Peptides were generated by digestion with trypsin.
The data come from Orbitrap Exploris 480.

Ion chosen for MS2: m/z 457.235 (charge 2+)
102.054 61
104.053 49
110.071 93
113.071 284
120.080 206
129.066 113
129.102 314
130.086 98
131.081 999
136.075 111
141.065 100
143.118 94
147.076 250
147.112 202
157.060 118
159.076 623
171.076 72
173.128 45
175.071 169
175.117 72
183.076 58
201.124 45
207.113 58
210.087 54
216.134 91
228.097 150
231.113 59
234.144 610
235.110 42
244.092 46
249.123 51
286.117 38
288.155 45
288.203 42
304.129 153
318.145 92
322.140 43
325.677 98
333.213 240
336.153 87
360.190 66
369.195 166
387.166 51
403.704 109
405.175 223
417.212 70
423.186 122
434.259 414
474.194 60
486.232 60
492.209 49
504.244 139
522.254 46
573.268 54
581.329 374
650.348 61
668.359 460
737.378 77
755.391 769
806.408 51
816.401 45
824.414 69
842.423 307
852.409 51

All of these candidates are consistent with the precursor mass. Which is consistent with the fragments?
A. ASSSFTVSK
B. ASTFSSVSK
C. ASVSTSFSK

Answer: A, ASSSFTVSK.

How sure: 99%
Explained peaks:
147.112: y1
234.144: y2
333.213: y3
434.259: y4
581.329: y5
668.359: y6
755.391: y7
842.423: y8
159.076: b2
129.102: y1-H2O
130.086: y1-NH3
216.134: y2-H2O
650.348: y6-H2O
325.677: y6-H2O^2
737.378: y7-H2O
369.195: y7-H2O^2
824.414: y8-H2O
141.065: b2-H2O
228.097: b3-H2O
131.081: a2
147.076: int. SS-CO
157.060: int. SS-H2O
173.128: int. TV-CO
175.071: int. SS
201.124: int. TV
231.113: int. FT-H2O
249.123: int. FT
288.155: int. TVS
304.129: int. SSF-H2O
318.145: int. SFT-H2O
322.140: int. SSF
336.153: int. SFT
423.186: int. SSFT
120.080: imm F